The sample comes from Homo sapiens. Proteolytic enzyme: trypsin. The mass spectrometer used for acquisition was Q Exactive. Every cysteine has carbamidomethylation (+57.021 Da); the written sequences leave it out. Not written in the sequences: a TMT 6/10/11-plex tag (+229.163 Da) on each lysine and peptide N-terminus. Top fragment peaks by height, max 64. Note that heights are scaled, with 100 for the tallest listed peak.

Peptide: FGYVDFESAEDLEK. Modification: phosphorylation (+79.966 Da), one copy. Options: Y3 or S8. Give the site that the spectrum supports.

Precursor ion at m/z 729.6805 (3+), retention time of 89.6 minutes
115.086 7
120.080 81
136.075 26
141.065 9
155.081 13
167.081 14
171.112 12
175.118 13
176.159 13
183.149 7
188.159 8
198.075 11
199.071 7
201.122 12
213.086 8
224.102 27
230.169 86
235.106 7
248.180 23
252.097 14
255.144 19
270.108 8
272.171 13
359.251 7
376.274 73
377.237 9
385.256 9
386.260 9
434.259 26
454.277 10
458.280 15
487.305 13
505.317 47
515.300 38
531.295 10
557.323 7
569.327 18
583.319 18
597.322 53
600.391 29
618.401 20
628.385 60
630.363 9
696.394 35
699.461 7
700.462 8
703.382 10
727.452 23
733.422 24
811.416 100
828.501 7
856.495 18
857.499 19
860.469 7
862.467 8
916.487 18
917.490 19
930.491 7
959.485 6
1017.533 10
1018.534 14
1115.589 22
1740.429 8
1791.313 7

Answer: S8 (FGYVDFES[Phospho]AEDLEK). Evidence: b3 at 597.322, b4 at 696.394 and b5 at 811.416. Fits S8. Does not fit Y3.

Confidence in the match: near certain
Assignments: 120.080: F immonium; 136.075: Y immonium; 230.169: intact tag; 359.251: y1-NH3; 376.274: y1; 377.237: b1; 434.259: b2; 487.305: y2-H2O; 505.317: y2; 569.327: a3; 597.322: b3; 600.391: y3-H2O; 618.401: y3; 696.394: b4; 733.422: y4; 811.416: b5; 862.467: y5; 916.487: y6-NH3; 917.490: y6-NH3 iso1